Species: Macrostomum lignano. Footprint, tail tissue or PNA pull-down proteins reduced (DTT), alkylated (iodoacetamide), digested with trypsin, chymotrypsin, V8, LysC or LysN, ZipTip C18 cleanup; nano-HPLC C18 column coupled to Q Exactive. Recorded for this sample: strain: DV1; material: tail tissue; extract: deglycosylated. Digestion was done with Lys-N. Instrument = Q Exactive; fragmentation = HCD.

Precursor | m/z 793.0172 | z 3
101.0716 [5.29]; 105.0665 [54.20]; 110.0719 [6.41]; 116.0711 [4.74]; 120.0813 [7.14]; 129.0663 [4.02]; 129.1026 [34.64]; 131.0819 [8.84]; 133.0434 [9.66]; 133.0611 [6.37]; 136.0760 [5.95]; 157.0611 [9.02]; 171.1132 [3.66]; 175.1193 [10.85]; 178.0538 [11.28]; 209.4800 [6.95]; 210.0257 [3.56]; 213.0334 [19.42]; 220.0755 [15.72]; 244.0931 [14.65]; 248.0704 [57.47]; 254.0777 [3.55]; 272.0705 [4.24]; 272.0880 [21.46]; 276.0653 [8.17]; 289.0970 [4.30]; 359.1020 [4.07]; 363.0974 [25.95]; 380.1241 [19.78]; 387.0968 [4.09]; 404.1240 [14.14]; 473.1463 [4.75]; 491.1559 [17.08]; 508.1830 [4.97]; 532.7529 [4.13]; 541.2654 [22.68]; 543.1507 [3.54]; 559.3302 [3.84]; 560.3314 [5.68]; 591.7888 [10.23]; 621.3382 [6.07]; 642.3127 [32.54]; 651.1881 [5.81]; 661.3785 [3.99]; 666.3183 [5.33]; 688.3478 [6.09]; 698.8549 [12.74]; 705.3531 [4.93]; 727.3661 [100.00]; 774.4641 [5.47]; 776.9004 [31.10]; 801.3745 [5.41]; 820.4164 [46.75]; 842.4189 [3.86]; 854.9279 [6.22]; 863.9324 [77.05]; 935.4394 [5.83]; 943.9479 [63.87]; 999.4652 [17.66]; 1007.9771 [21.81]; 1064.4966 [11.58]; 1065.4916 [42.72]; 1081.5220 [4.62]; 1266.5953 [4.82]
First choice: SC[Carbamidomethyl]DQC[Carbamidomethyl]SSVGITTPTATGRYC[Carbamidomethyl]R
Certainty: 99%
Molecular formula: C93H153N31O36S3
Precursor mass error: +1.7 ppm
Bond coverage: 12 of 20
Source protein: UPAR/Ly6 domain-containing protein (BOX15_Mlig026439g1, A0A267DFP4)
Position in protein: 36-56
Termini: one end was not made by the enzyme
Fragment assignments:
101.0716 [5.29] imm Q; 105.0665 [54.20] unassigned; 110.0719 [6.41] unassigned; 116.0711 [4.74] unassigned; 120.0813 [7.14] unassigned; 129.0663 [4.02] unassigned; 129.1026 [34.64] unassigned; 131.0819 [8.84] unassigned; 133.0434 [9.66] imm C(cam); 133.0611 [6.37] unassigned; 136.0760 [5.95] imm Y; 157.0611 [9.02] unassigned; 171.1132 [3.66] GI internal; 175.1193 [10.85] y1; 178.0538 [11.28] unassigned; 209.4800 [6.95] unassigned; 210.0257 [3.56] unassigned; 213.0334 [19.42] unassigned; 220.0755 [15.72] a2; 244.0931 [14.65] DQ internal; 248.0704 [57.47] b2; 254.0777 [3.55] unassigned; 272.0705 [4.24] unassigned; 272.0880 [21.46] unassigned; 276.0653 [8.17] C[Carbamidomethyl]D internal; 289.0970 [4.30] QC[Carbamidomethyl] internal; 359.1020 [4.07] unassigned; 363.0974 [25.95] b3; 380.1241 [19.78] unassigned; 387.0968 [4.09] unassigned; 404.1240 [14.14] C[Carbamidomethyl]DQ internal; 473.1463 [4.75] b4-18; 491.1559 [17.08] b4; 508.1830 [4.97] unassigned; 532.7529 [4.13] y9-17^2; 541.2654 [22.68] y9^2; 543.1507 [3.54] unassigned; 559.3302 [3.84] unassigned; 560.3314 [5.68] unassigned; 591.7888 [10.23] y10^2; 621.3382 [6.07] unassigned; 642.3127 [32.54] y11^2; 651.1881 [5.81] b5; 661.3785 [3.99] unassigned; 666.3183 [5.33] unassigned; 688.3478 [6.09] unassigned; 698.8549 [12.74] y12^2; 705.3531 [4.93] unassigned; 727.3661 [100.00] y13^2; 774.4641 [5.47] unassigned; 776.9004 [31.10] y14^2; 801.3745 [5.41] unassigned; 820.4164 [46.75] y15^2; 842.4189 [3.86] unassigned; 854.9279 [6.22] y16-18^2; 863.9324 [77.05] y16^2; 935.4394 [5.83] y17-17^2; 943.9479 [63.87] y17^2; 999.4652 [17.66] y18-17^2; 1007.9771 [21.81] y18^2; 1064.4966 [11.58] y9-17; 1065.4916 [42.72] y19^2; 1081.5220 [4.62] y9; 1266.5953 [4.82] y11-17